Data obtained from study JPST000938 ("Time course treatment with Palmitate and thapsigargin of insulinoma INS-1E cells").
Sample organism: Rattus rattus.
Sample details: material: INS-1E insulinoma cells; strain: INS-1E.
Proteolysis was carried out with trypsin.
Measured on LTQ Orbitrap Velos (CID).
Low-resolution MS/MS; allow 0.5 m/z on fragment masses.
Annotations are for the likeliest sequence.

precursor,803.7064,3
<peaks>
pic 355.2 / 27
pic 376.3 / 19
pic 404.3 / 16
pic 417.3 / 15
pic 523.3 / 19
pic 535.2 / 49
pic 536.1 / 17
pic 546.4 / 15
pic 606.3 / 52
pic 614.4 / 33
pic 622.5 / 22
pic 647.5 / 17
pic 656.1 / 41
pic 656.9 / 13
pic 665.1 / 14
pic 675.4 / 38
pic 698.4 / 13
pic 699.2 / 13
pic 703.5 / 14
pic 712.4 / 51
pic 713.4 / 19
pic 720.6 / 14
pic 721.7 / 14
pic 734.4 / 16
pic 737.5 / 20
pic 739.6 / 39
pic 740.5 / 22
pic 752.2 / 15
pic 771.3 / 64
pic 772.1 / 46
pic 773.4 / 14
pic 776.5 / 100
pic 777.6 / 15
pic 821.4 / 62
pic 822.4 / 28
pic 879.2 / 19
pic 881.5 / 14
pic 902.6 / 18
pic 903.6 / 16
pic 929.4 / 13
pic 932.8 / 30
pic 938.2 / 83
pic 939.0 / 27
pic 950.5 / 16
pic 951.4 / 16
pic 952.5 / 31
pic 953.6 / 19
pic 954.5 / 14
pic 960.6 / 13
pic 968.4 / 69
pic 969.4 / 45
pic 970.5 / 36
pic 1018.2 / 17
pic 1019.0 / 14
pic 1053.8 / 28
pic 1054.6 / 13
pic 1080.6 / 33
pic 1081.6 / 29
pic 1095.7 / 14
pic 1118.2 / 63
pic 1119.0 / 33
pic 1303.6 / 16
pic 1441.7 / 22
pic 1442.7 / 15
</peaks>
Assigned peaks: y(4) (535.2); y(5) +A (606.3); y(6) +Q (734.4); y(7) +S (821.4); y(8) +M(ox) (968.4); b(1) +(itraq8)-A (376.3); b(2) +F (523.3); b(3) +V (622.5); b(4) +D (737.5); b(6) +SG (881.5); b(7) +A (952.5); b(8) +Q (1080.6); b(9)++ +M(ox) (614.4); b(10)++ +T (665.1); b(11) +I (1441.7); b(14)++ +M(ox)SQ (902.6); b(15)++ +A (938.2); b(16)++ +C(cam) (1018.2); b(17)++ +A (1053.8); b(18)++ +E (1118.2); y(8)-H2O (950.5); y(8)-NH3 (951.4); b(10)-H2O++ (656.1); b(11)-H2O++ (712.4); y(4) isotope (536.1); y(7) isotope (822.4); b(7) isotope (953.6); y(8) isotope (969.4); b(11) isotope (1442.7)
Leading candidate: (itraq8)-AFVDSGAQM(ox)TIM(ox)SQAC(cam)AER (99%)
Mods: an iTRAQ 8-plex tag on the N-terminus, oxidation on M9, oxidation on M12 and carbamidomethylation on C16
Precursor mass error: -4.3 ppm
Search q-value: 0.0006
Precursor neutral mass: 2408.097 Da
Stretches of unproven order: S5-G6